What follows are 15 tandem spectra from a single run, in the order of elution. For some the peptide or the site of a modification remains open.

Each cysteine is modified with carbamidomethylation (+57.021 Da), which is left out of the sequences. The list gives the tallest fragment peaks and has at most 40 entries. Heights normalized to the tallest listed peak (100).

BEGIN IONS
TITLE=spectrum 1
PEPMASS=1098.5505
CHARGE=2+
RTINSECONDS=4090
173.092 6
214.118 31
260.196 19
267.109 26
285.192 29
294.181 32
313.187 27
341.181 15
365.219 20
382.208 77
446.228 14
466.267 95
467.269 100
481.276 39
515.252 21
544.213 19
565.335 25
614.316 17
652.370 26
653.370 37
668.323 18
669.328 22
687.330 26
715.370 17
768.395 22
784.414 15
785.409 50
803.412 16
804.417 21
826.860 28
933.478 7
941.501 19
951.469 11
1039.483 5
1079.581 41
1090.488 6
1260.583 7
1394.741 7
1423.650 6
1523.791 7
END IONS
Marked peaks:
260.196 → y2
1394.741 → y13
1523.791 → y14
267.109 → b2
544.213 → b4
1090.488 → b9
1260.583 → b11
1423.650 → b12
826.860 → b14++
Hits:
#1 HENYKETSTAVYNDIAVLK selected as M+1: probable, 90%
Elemental formula: C97H151N25O33 | Theoretical neutral mass: 2194.0906 Da | Bond coverage: 9 of 18 | Precursor neutral mass: 2195.086 Da (M+1 peak)

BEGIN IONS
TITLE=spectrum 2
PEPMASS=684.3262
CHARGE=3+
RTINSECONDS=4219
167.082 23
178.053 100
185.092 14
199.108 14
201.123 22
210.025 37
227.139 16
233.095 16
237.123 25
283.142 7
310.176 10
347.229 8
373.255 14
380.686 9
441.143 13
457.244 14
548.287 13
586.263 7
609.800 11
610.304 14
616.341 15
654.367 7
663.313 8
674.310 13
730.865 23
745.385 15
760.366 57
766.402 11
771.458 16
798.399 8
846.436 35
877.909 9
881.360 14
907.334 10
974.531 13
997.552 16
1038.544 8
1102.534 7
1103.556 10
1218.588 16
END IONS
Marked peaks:
373.255 → y3
616.341 → y5
745.385 → y6
846.436 → y7
974.531 → y8
1103.556 → y9
1218.588 → y10
609.800 → y10++
674.310 → y11++
730.865 → y12++
233.095 → a2
610.304 → y10++ 13C
Hits:
#1 EMESLLEDEKTEQDVVR selected as M+1: secure, 99%
Elemental formula: C84H140N22O35S | Theoretical neutral mass: 2048.9572 Da | Bond coverage: 9 of 16 | Precursor neutral mass: 2049.957 Da (M+1 peak)

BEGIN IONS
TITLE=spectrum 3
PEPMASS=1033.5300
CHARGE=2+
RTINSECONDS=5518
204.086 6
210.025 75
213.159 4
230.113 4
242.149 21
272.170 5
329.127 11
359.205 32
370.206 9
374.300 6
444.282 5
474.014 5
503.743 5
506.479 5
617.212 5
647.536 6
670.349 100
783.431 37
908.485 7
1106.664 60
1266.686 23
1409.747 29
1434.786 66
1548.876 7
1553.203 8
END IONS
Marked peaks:
272.170 → y2
359.205 → y3
670.349 → y6
783.431 → y7
1106.664 → y10
1266.686 → y11
1434.786 → y13
242.149 → b2
370.206 → b3
230.113 → internal QT
329.127 → internal CPA
Hits:
#1 LQQTCPACPLLLPVDSPR selected as M+1: secure, 99%
Elemental formula: C89H149N25O27S2 | Theoretical neutral mass: 2064.0496 Da | Bond coverage: 9 of 17 | Precursor neutral mass: 2065.045 Da (M+1 peak)

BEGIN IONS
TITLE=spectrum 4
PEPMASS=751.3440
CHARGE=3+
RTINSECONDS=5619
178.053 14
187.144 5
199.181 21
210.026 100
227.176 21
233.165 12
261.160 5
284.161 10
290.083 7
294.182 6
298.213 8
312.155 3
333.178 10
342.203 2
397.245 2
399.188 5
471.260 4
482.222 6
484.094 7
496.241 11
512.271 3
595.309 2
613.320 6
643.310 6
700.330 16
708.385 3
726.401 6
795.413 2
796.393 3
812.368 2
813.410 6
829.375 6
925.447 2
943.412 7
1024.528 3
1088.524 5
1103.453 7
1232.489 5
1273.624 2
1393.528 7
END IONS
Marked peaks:
333.178 → y3
496.241 → y4
643.310 → y5
700.330 → y6
829.375 → y7
943.412 → y8
1103.453 → y9
1232.489 → y10
227.176 → b2
342.203 → b3
512.271 → b5-H2O
726.401 → b7-H2O
199.181 → a2
Hits:
#1 ILDTSLTICECNEGFYGEK selected as M+3: secure, 99%
Elemental formula: C96H149N23O35S2 | Theoretical neutral mass: 2248.0028 Da | Bond coverage: 10 of 18 | Precursor neutral mass: 2251.010 Da (M+3 peak)

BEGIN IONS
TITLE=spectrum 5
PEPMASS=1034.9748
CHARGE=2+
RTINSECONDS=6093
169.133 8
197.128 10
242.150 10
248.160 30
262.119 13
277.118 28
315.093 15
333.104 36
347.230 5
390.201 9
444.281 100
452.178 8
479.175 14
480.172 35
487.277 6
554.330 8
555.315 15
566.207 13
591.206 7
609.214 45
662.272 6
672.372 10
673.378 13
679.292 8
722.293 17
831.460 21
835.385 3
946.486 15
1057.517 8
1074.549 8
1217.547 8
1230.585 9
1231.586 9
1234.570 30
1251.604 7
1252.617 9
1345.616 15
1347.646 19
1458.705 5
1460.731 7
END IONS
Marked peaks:
248.160 → y2
347.230 → y3
444.281 → y4
673.378 → y6
831.460 → y8
946.486 → y9
1074.549 → y10
1234.570 → y11
1347.646 → y12
1460.731 → y13
333.104 → b3
480.172 → b4
609.214 → b5
722.293 → b6
835.385 → b7
554.330 → y5-H2O
555.315 → y5-NH3
1057.517 → y10-NH3
1217.547 → y11-NH3
315.093 → b3-H2O
591.206 → b5-H2O
452.178 → a4
169.133 → internal PV-CO
197.128 → internal PV
277.118 → internal FE
390.201 → internal FEL
479.175 → internal SDFE
Hits:
#1 (+43.01)-SSDFELLCQDGTTQPVTK: probable, 90%
Elemental formula: C86H137N23O34S | Theoretical neutral mass: 2067.9419 Da | Bond coverage: 12 of 17 | Precursor neutral mass: 2067.935 Da

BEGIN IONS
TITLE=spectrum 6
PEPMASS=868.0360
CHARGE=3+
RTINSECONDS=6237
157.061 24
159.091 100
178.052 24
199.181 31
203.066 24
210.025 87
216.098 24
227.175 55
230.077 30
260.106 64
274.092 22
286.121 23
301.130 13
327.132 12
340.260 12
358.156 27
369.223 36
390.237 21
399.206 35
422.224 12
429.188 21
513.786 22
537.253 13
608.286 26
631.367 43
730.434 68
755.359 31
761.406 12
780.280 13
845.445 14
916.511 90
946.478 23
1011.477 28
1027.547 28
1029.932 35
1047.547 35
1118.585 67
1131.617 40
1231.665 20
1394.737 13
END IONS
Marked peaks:
631.367 → y5
730.434 → y6
916.511 → y7
1131.617 → y9
203.066 → b2
1027.547 → y8-NH3
513.786 → y8-H2O++
1011.477 → y17-H2O++
159.091 → immonium W
Hits:
#1 SDNDESCKSSDDESQWVEELLK selected as M+2: uncertain, 50%
#2 SDN(+0.98)DESCKSSDDESQWVEELLK selected as M+1: outside chance, 5%
#3 none of these: uncertain, 45%
Either deamidation, or the instrument picked a heavier isotope.
Precursor neutral mass: 2601.086 Da (M+2 peak)

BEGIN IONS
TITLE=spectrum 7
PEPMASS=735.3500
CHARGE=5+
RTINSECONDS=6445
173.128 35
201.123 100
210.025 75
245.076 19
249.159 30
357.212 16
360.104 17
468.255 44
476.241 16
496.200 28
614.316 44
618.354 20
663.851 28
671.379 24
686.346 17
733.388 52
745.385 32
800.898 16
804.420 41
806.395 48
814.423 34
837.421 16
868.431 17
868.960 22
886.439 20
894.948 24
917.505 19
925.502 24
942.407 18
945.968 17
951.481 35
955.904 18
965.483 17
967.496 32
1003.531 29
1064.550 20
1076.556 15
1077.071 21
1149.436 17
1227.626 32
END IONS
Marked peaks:
468.255 → y4
814.423 → y7
951.481 → y8
476.241 → y8++
1064.550 → y9
1227.626 → y10
614.316 → y10++
663.851 → y11++
745.385 → y12++
894.948 → y15++
357.212 → b3
965.483 → b9
800.898 → y13-NH3++
886.439 → y15-NH3++
201.123 → a2
245.076 → internal DE
360.104 → internal DED
496.200 → internal PEGPD
Hits:
#1 DIKIPEGPDFFDEDYTGNQYVYLHAQFPSHK selected as M+2: probable, 85%
#2 none of these: outside chance, 15%
Elemental formula: C170H236N40O52 | Theoretical neutral mass: 3669.7052 Da | Bond coverage: 10 of 30 | Precursor neutral mass: 3671.714 Da (M+2 peak)

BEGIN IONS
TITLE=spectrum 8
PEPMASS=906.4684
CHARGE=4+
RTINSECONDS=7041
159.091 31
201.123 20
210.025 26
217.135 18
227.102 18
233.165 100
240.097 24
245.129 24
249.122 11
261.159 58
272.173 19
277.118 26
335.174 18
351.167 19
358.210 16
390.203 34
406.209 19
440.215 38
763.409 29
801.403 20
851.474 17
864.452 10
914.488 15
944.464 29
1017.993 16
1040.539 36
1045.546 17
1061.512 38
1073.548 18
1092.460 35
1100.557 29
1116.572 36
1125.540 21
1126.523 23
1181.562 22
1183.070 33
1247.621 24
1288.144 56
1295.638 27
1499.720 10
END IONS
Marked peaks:
335.174 → y3
406.209 → y4
763.409 → y7
864.452 → y8
1295.638 → y23++
261.159 → b2
390.203 → b3
1125.540 → y20-NH3++
233.165 → a2
358.210 → internal PFL
Hits:
#1 LFEVTSAGVKP(+15.99)IPSLVEDRIDVSECTPFLAGMK selected as M+1: outside chance, 20%
#2 LFEVTSAGVKPIP(+15.99)SLVEDRIDVSECTPFLAGMK selected as M+1: outside chance, 20%
#3 none of these: uncertain, 60%
The fragments leave the site open.
Precursor neutral mass: 3621.844 Da (M+1 peak)

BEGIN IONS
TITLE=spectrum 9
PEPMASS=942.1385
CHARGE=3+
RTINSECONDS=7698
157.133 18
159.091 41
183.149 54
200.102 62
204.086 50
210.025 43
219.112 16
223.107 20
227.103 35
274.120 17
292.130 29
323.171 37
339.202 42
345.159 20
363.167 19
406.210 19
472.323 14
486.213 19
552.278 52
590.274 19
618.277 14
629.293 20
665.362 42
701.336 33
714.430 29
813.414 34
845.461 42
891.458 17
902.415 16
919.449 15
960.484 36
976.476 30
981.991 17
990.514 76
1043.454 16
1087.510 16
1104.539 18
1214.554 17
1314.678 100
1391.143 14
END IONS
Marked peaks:
629.293 → y5
813.414 → y7
976.476 → y8
1104.539 → y9
1314.678 → y11
345.159 → b3
618.277 → b5
1087.510 → y9-NH3
157.133 → a2
590.274 → a5
323.171 → internal PPQ
339.202 → internal QLP
552.278 → internal PPQTQ
665.362 → internal PPQTQL
159.091 → immonium W
Hits:
#1 ALCSWPEPPQTQLPIQYIATYSMK selected as M+2: favoured, 80%
#2 none of these: outside chance, 20%
Precursor neutral mass: 2823.394 Da (M+2 peak)

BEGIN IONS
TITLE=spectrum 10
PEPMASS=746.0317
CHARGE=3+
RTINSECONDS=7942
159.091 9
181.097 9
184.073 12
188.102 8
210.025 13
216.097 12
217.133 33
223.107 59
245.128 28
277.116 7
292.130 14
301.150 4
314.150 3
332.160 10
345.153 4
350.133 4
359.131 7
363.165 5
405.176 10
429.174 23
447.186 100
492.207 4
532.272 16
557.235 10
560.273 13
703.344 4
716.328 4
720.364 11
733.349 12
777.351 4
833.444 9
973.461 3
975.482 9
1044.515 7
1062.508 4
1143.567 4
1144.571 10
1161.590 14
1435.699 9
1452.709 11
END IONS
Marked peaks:
223.107 → y2
216.097 → b2
363.165 → b3
492.207 → b4
733.349 → b6
975.482 → b8
1161.590 → b10
1452.709 → b12
345.153 → b3-H2O
716.328 → b6-NH3
1044.515 → b9-H2O
1143.567 → b10-H2O
188.102 → a2
301.150 → internal NSV
314.150 → internal PFS-H2O
332.160 → internal PFS
350.133 → internal FSD
405.176 → internal FEQ
447.186 → internal PFSD
560.273 → internal PFSDI
1144.571 → b10-H2O 13C
Hits:
#1 NTFEQLKNSVYQPFSDIFG selected as M+2: secure, 99%
Elemental formula: C103H148N24O32 | Theoretical neutral mass: 2233.0691 Da | Bond coverage: 8 of 18 | Precursor neutral mass: 2235.073 Da (M+2 peak)

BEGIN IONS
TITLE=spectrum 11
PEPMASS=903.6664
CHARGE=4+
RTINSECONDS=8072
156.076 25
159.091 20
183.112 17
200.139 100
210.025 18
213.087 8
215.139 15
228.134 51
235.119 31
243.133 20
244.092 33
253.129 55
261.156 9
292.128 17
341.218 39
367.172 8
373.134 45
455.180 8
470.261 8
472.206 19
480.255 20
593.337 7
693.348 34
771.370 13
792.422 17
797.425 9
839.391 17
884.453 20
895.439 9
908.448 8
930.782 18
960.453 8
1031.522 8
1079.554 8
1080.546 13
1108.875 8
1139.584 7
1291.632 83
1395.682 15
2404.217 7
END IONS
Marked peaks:
156.076 → y1
253.129 → y2
367.172 → y3
480.255 → y4
593.337 → y5
797.425 → y7
884.453 → y8
1031.522 → y9
244.092 → b2
373.134 → b3
472.206 → b4
771.370 → b6
235.119 → y2-H2O
693.348 → y13-NH3++
455.180 → b4-NH3
292.128 → internal FSG
341.218 → internal LLN
159.091 → immonium W
Hits:
#1 DQEVWLETNDYN(+0.98)GMTGKPEGNSLFSGFLLNPH selected as M+1: uncertain, 60%
#2 DQEVWLETN(+0.98)DYNGMTGKPEGNSLFSGFLLNPH selected as M+1: outside chance, 10%
#3 DQEVWLETNDYNGMTGKPEGN(+0.98)SLFSGFLLNPH selected as M+1: outside chance, 10%
#4 none of these: outside chance, 20%
Precursor neutral mass: 3610.636 Da (M+1 peak)

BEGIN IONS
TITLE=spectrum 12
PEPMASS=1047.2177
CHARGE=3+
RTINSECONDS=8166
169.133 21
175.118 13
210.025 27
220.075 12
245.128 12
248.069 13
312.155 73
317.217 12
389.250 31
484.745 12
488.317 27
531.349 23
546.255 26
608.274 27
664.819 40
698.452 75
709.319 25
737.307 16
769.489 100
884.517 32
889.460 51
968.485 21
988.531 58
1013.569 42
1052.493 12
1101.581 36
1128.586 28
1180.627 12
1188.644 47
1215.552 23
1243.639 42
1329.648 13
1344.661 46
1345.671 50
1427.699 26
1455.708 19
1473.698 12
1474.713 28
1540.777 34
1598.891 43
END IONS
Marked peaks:
317.217 → y3
531.349 → y5
889.460 → y8
988.531 → y9
1188.644 → y11
248.069 → b2
1052.493 → b10
1215.552 → b11
608.274 → b11++
664.819 → b12++
1427.699 → b13
1540.777 → b14
220.075 → a2
312.155 → internal PVD
Hits:
#1 CSPGESLIHAYIVLPVDVSLVNEDTLGLK selected as M+1: probable, 90%
Elemental formula: C140H228N34O45S | Theoretical neutral mass: 3137.6319 Da | Bond coverage: 11 of 28 | Precursor neutral mass: 3138.631 Da (M+1 peak)

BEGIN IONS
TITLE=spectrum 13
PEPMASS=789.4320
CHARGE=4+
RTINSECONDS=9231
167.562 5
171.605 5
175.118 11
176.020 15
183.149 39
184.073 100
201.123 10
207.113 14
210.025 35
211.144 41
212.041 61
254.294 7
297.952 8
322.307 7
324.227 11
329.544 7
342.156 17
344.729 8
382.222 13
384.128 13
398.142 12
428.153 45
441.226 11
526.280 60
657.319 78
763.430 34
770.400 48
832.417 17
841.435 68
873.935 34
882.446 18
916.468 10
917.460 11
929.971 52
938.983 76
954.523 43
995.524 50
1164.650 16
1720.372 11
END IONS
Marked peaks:
175.118 → y1
526.280 → y4
657.319 → y5
770.400 → y6
841.435 → y7
954.523 → y8
1164.650 → y10
342.156 → b3
441.226 → b4
882.446 → b17++
938.983 → b18++
995.524 → b19++
873.935 → b17-NH3++
929.971 → b18-H2O++
183.149 → internal LP-CO
201.123 → internal VT
211.144 → internal LP
324.227 → internal LLP
Hits:
#1 FGHVSEAVTIQVGHAETLLPLLALMGFFR selected as M+1: probable, 90%
Elemental formula: C147H229N37O38S | Theoretical neutral mass: 3152.6845 Da | Bond coverage: 11 of 28 | Precursor neutral mass: 3153.699 Da (M+1 peak)

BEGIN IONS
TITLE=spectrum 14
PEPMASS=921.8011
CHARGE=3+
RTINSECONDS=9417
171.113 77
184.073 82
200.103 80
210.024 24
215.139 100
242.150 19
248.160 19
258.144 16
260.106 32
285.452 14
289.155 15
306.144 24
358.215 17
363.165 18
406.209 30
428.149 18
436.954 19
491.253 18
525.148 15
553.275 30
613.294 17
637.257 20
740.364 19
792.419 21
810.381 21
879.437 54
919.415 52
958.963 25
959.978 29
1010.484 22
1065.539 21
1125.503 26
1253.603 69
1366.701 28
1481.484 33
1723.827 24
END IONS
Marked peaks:
406.209 → y3
553.275 → y4
879.437 → y7
1010.484 → y8
1125.503 → y9
1253.603 → y10
1366.701 → y11
171.113 → b2
242.150 → b3
258.144 → y2-NH3
306.144 → internal YAA
363.165 → internal AQY
Hits:
#1 GIAQYAAMYAEILLKDMPTQFMQK selected as M+2: probable, 90%
Elemental formula: C125H197N29O35S3 | Theoretical neutral mass: 2760.3689 Da | Bond coverage: 9 of 23 | Precursor neutral mass: 2762.381 Da (M+2 peak)

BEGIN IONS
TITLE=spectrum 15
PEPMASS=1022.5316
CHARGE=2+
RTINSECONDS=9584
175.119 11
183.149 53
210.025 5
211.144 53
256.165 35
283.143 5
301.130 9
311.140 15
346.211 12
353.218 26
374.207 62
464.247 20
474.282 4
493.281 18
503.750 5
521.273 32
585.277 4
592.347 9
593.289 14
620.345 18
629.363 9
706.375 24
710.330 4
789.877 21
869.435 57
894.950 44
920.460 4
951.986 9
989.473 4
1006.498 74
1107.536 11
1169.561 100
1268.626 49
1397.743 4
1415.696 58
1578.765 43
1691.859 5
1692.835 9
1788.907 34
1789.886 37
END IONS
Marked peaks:
175.119 → y1
464.247 → y4
593.289 → y5
706.375 → y6
869.435 → y7
1006.498 → y8
503.750 → y8++
1169.561 → y9
585.277 → y9++
1268.626 → y10
1415.696 → y11
1578.765 → y12
789.877 → y12++
1691.859 → y13
1788.907 → y14
894.950 → y14++
256.165 → b2
353.218 → b3
629.363 → b5
989.473 → y8-NH3
183.149 → internal LP-CO
211.144 → internal LP
283.143 → internal YF-CO
301.130 → internal YH
311.140 → internal YF
374.207 → internal PIY
521.273 → internal PIYF
620.345 → internal PIYFV
Hits:
#1 (+43.01)-VLPIYFVYHYLETTSR: favoured, 80%
#2 none of these: outside chance, 20%
Precursor neutral mass: 2043.049 Da

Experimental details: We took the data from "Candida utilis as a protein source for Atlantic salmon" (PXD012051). The sample originates from Salmo salar. The sample: material: blood plasma. The enzyme used for digestion was trypsin. Measured on Q Exactive.